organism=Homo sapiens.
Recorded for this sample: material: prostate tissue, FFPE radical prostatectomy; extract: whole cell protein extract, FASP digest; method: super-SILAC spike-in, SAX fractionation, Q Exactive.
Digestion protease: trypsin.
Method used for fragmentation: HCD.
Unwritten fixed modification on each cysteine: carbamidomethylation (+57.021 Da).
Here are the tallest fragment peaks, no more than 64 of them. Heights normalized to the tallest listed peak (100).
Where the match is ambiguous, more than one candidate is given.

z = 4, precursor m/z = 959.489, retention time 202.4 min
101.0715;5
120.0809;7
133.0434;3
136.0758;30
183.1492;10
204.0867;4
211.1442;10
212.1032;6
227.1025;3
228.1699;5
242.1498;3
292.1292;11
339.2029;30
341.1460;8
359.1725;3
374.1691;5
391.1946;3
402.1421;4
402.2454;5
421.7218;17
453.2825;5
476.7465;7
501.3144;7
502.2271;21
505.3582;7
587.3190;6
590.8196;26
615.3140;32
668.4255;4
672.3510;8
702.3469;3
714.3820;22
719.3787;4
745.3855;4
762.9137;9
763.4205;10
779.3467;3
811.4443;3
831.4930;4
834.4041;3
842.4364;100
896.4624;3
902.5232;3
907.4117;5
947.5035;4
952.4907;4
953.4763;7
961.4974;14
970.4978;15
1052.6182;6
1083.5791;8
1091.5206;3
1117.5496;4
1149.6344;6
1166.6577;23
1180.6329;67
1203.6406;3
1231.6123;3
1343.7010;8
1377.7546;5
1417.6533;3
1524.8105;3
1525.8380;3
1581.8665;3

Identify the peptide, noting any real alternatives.
(pyro)-QVYQIVKPLNPNFCFLQCTSAYPLQPEDVNLR
Posterior probability: 99%

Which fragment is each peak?
402.25: y3, 501.31: y4, 745.39: y6, 842.44: y7, 421.72: y7^2, 970.50: y8, 1083.58: y9, 1180.63: y10, 590.82: y10^2, 1343.70: y11, 672.35: y11^2, 374.17: b3, 502.23: b4, 615.31: b5, 714.38: b6, 1052.62: b9, 1166.66: b10, 1377.75: b12, 1524.81: b13, 762.91: b13^2, 952.49: y8-18, 953.48: y8-17, 476.75: y8-18^2, 1149.63: b10-17, 587.32: a5, 183.15: int. PL-28, 211.14: int. PL, 212.10: int. NP, 227.10: int. PE, 228.17: int. VK, 242.15: int. QI, 292.13: int. YQ, 339.20: int. PLQ, 359.17: int. PNF, 391.19: int. VYQ, 453.28: int. KPLN, 101.07: Q immonium, 120.08: F immonium, 133.04: C(cam) immonium, 136.08: Y immonium, 763.42: b13^2 M+1

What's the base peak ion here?
The ion y7 accounts for m/z 842.4364: the last 7 residues (PEDVNLR), charge 1+.

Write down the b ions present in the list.
b3, b4, b5, b6, b9, b10, b12 and b13.

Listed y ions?
y3, y4, y6, y7, y8, y9, y10 and y11.

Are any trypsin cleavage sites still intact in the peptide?
Zero.